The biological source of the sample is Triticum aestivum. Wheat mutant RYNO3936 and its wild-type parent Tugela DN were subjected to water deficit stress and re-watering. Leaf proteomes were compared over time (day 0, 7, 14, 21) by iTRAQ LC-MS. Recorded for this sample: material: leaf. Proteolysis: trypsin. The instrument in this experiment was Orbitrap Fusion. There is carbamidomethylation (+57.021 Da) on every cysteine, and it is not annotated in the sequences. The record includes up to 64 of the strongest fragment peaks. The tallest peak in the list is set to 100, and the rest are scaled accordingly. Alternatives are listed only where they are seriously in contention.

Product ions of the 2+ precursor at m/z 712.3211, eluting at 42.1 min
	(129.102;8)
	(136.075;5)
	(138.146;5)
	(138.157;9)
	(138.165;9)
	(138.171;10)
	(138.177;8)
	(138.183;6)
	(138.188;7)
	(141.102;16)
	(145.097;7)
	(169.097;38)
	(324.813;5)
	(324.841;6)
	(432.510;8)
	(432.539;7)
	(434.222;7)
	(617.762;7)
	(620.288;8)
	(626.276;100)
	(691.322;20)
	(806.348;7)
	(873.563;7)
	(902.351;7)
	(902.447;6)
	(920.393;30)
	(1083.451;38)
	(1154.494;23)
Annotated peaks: y4 434.22, y6 +AD 620.29, y7 +A 691.32, y8 +D 806.35, y9 +N 920.39, y10 +Y 1083.45, y11 +A 1154.49, y12++ +P 626.28, y1-H2O 129.10, y12-NH3++ 617.76, a2 145.10, internal PA-CO 141.10, internal PA 169.10, Imm-Y 136.08
Assignment: ATPAYNDAADATDK
How sure: very high, 99%
Elemental formula: C59H90N16O25
Calculated monoisotopic mass: 1422.6263 Da
Error: +0.9 ppm
Backbone bonds with an ion: 8 of 13
Measured neutral mass: 1422.628 Da
Order not shown by the fragments: A1-T2, A9-D10, A11-K14